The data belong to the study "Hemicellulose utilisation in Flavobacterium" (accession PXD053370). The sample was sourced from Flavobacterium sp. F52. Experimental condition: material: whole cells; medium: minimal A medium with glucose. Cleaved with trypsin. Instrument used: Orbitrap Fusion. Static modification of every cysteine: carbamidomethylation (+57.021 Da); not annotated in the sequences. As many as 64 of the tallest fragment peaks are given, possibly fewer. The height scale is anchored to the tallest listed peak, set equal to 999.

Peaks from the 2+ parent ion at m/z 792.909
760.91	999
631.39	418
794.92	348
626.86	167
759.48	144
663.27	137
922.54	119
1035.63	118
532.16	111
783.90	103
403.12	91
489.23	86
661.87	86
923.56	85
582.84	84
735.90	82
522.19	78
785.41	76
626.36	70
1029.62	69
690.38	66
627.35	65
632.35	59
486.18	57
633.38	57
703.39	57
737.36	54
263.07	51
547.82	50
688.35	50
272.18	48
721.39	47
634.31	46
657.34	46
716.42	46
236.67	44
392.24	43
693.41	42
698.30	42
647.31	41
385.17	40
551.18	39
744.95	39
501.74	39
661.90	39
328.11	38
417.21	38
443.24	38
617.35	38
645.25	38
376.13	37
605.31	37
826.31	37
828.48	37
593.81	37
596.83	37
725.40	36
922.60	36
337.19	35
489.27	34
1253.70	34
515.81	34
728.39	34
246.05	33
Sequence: DM[Oxidation]ASELYKPFVIR
Probability: 0.99
Modifications: oxidation on M2; Explained intensity: 50%; Cleavages seen: 7 of 12; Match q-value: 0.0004; From protein: DNA-directed RNA polymerase subunit beta' (rpoC, A0A444W0W1); Protein positions: 413-425
Ions assigned:
760.91	999 "p-CH4SO++"
631.39	418 "y5"
794.92	348 "unassigned"
626.86	167 "unassigned"
759.48	144 "y6"
663.27	137 "b6"
922.54	119 "y7"
1035.63	118 "y8"
532.16	111 "b5-H2O"
783.90	103 "p-H2O++"
403.12	91 "b4-H2O"
489.23	86 "unassigned"
661.87	86 "y11++"
923.56	85 "unassigned"
582.84	84 "y9++"
735.90	82 "unassigned"
522.19	78 "unassigned"
785.41	76 "unassigned"
626.36	70 "y10++"
1029.62	69 "unassigned"
690.38	66 "unassigned"
627.35	65 "unassigned"
632.35	59 "unassigned"
486.18	57 "b5-CH4SO"
633.38	57 "unassigned"
703.39	57 "unassigned"
737.36	54 "unassigned"
263.07	51 "b2"
547.82	50 "unassigned"
688.35	50 "unassigned"
272.18	48 "unassigned"
721.39	47 "unassigned"
634.31	46 "unassigned"
657.34	46 "unassigned"
716.42	46 "unassigned"
236.67	44 "unassigned"
392.24	43 "unassigned"
693.41	42 "unassigned"
698.30	42 "unassigned"
647.31	41 "unassigned"
385.17	40 "unassigned"
551.18	39 "unassigned"
744.95	39 "unassigned"
501.74	39 "unassigned"
661.90	39 "unassigned"
328.11	38 "unassigned"
417.21	38 "unassigned"
443.24	38 "unassigned"
617.35	38 "y10-H2O++"
645.25	38 "b6-H2O"
376.13	37 "unassigned"
605.31	37 "unassigned"
826.31	37 "unassigned"
828.48	37 "unassigned"
593.81	37 "unassigned"
596.83	37 "unassigned"
725.40	36 "unassigned"
922.60	36 "unassigned"
337.19	35 "unassigned"
489.27	34 "unassigned"
1253.70	34 "unassigned"
515.81	34 "unassigned"
728.39	34 "unassigned"
246.05	33 "unassigned"